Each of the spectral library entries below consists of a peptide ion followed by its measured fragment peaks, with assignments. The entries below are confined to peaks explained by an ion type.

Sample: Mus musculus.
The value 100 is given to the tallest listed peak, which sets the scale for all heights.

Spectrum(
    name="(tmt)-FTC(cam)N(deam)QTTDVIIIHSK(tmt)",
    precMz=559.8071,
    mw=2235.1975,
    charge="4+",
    mz=np.array([110.072, 120.081, 133.044, 230.171, 291.683, 300.688, 316.151, 328.187, 349.244, 376.277, 377.240, 417.199, 463.309, 478.288, 582.357, 600.369, 610.324, 638.319, 713.453, 753.346, 826.538, 881.403]),
    rel=np.array([53, 20, 17, 100, 10, 28, 19, 13, 10, 61, 26, 10, 87, 37, 8, 68, 11, 22, 32, 46, 20, 9]),
    assignment=["H immonium", "F immonium", "C(cam) immonium", "cleaved tag", "y3-H2O++", "y3++", "int TDV", "int DVI", "a1", "y1", "b1", "int TTDV", "y2", "b2", "y3-H2O", "y3", "a3", "b3", "y4", "b4", "y5", "b5"]
)
Confidence: very likely, 95%

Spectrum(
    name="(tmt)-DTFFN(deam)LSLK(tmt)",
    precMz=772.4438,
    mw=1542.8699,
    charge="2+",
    mz=np.array([120.081, 230.171, 345.198, 376.277, 418.252, 446.246, 489.362, 565.320, 576.394, 593.315, 689.479, 712.389, 740.385, 804.506, 855.412, 968.497, 1037.519, 1055.530]),
    rel=np.array([27, 100, 58, 54, 21, 38, 22, 21, 25, 30, 33, 12, 11, 12, 91, 14, 10, 12]),
    assignment=["F immonium", "cleaved tag", "b1", "y1", "a2", "b2", "y2", "a3", "y3", "b3", "y4", "a4", "b4", "y5", "b5", "b6", "b7-H2O", "b7"]
)
Confidence: near certain, 99%

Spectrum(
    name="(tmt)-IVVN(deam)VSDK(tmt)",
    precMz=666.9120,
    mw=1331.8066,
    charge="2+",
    mz=np.array([230.171, 315.260, 343.255, 376.277, 442.324, 491.302, 541.393, 578.336, 656.419, 677.405, 755.490, 792.432, 891.500, 957.549, 990.569]),
    rel=np.array([100, 24, 34, 50, 14, 4, 6, 10, 21, 10, 5, 7, 7, 4, 8]),
    assignment=["cleaved tag", "a1", "b1", "y1", "b2", "y2", "b3", "y3", "b4", "y4", "b5", "y5", "y6", "b7", "y7"]
)
Confidence: near certain, 99%

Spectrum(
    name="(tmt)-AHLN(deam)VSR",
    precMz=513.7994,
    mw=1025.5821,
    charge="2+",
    mz=np.array([110.072, 112.087, 158.093, 175.120, 230.171, 245.125, 262.152, 273.213, 301.208, 333.693, 343.210, 361.220, 366.178, 410.273, 438.267, 476.248, 551.351, 589.332, 666.380, 726.392]),
    rel=np.array([41, 6, 11, 37, 100, 12, 5, 22, 45, 39, 5, 51, 7, 7, 29, 7, 8, 6, 46, 10]),
    assignment=["H immonium", "R-NH3 immonium", "y1-NH3", "y1", "cleaved tag", "y2-NH3", "y2", "a1", "b1", "b4++", "y3-H2O", "y3", "int HLN(deam)", "a2", "b2", "y4", "b3", "y5", "b4", "y6"]
)
Confidence: near certain, 99%